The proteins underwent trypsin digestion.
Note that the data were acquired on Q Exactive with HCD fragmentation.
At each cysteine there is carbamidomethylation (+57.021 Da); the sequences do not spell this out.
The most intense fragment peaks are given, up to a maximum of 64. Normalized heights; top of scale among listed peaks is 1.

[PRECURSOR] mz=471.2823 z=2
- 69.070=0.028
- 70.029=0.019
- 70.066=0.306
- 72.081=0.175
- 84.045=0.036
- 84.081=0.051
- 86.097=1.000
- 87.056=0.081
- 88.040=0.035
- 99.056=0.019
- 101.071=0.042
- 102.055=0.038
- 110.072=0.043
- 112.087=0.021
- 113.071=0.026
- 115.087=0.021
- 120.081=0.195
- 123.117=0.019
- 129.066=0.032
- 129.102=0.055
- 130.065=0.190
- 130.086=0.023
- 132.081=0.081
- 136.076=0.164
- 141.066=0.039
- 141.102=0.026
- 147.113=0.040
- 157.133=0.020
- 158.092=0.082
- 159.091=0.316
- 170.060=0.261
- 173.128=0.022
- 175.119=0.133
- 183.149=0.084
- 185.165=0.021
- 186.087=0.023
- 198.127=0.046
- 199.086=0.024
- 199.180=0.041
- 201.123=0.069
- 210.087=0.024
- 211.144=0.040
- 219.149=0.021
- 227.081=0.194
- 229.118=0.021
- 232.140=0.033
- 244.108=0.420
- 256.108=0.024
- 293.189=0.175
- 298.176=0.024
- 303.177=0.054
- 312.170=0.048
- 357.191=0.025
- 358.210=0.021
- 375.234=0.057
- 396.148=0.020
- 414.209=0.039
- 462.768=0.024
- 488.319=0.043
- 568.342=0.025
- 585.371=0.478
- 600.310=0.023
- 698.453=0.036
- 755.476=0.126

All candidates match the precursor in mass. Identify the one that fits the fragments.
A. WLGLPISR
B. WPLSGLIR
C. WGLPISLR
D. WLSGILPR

WGLPISLR, candidate C.

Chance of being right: 99%
What each peak is: 70.066 = imm P, 86.097 = imm L/I, 112.087 = imm R-NH3, 158.092 = y1-NH3, 159.091 = imm W, 173.128 = internal IS-CO, 175.119 = y1, 183.149 = internal LP-CO, 201.123 = internal IS, 211.144 = internal LP, 244.108 = b2, 293.189 = y5^2, 298.176 = internal PIS, 357.191 = b3, 358.210 = y3-NH3, 375.234 = y3, 462.768 = parent-NH3^2, 488.319 = y4, 568.342 = y5-NH3, 585.371 = y5, 698.453 = y6, 755.476 = y7